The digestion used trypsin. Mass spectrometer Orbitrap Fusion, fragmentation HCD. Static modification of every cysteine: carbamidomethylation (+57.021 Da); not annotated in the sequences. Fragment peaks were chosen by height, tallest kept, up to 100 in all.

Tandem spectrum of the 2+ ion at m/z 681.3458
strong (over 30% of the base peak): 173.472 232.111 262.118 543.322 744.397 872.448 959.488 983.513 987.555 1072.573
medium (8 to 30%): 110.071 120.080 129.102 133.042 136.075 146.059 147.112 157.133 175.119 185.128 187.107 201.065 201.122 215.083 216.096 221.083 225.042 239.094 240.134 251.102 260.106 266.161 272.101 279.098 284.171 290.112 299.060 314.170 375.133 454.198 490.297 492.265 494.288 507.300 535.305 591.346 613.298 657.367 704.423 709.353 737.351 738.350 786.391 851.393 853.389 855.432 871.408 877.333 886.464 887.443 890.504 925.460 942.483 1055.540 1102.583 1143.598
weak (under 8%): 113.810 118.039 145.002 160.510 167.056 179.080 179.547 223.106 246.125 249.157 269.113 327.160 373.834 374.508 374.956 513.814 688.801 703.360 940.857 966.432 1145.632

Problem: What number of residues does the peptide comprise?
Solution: The peptide is 10 residues long.

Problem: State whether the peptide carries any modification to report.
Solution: Yes, report a diglycine remnant of ubiquitin on K8.

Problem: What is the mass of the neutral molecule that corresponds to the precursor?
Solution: It is 1360.677 Da, since (m/z − 1.00728) × 2 gives that value.

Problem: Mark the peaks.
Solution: 129.10 -> y1-H2O+ | 133.04 -> a1+ | 147.11 -> y1+ | 232.11 -> a2+ | 260.11 -> b2+ | 375.13 -> b3+ | 490.30 -> y3+ | 494.29 -> y7++ | 591.35 -> y4+ | 704.42 -> y5+ | 890.50 -> y6+ | 987.56 -> y7+ | 1102.58 -> y8+

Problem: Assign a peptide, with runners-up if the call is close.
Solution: {"CVDPWLTK(gg)TK": "99%"}

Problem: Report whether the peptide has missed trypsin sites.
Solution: No, none.

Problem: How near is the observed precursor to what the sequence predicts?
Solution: Theoretical m/z = 681.3477, thus error = -2.8 ppm.